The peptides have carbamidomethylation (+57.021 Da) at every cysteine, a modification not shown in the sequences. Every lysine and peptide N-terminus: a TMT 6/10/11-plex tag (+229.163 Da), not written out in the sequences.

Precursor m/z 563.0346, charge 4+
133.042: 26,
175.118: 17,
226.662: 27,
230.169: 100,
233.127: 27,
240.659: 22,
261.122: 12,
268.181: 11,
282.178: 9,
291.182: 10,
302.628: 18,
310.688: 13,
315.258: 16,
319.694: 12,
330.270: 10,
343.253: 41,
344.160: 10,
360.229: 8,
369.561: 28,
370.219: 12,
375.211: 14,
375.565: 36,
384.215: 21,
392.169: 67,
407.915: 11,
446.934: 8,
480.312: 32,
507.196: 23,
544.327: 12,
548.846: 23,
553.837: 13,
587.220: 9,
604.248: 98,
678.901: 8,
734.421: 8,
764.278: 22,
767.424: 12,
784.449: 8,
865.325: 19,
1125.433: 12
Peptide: IHTGEKPYTCPDCGR, very strong
PTMs: only the fixed ones | Chemical formula: C90[13C]8H155N25[15N]2O29S2 | Calculated monoisotopic mass: 2248.1135 Da | Error: -1.8 ppm | Intensity explained: 83% | Cleavages seen: 13 of 14 | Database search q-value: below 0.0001 | Measured neutral mass: 2248.109 Da | Order not fixed by the main ion series: C13-G14
Peak labels: 133.042: imm C(cam), 175.118: y1, 230.169: intact tag, 233.127: int PY-CO, 240.659: b2(2+), 261.122: int PY, 282.178: b3-H2O(2+), 291.182: b3(2+), 302.628: y5(2+), 310.688: b4-H2O(2+), 315.258: a1, 319.694: b4(2+), 343.253: b1, 375.211: b5-H2O(2+), 375.565: b6(3+), 384.215: b5(2+), 392.169: y3, 407.915: b7(3+), 480.312: b2, 507.196: y4, 544.327: int GEK, 553.837: b6-H2O(2+), 587.220: y5-NH3, 604.248: y5, 734.421: b9-H2O(2+), 764.278: y6, 767.424: b5, 865.325: y7, 1125.433: y9

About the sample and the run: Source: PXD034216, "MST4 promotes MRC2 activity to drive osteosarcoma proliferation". Biological source: Homo sapiens. Sample details: strain: SaOS-2; material: osteosarcoma cells; tmt mix: MST4 overexpression and empty vector control, three replicates each. The proteins were cleaved with trypsin. The fragmentation method was HCD, and the measurements were made on Orbitrap Fusion.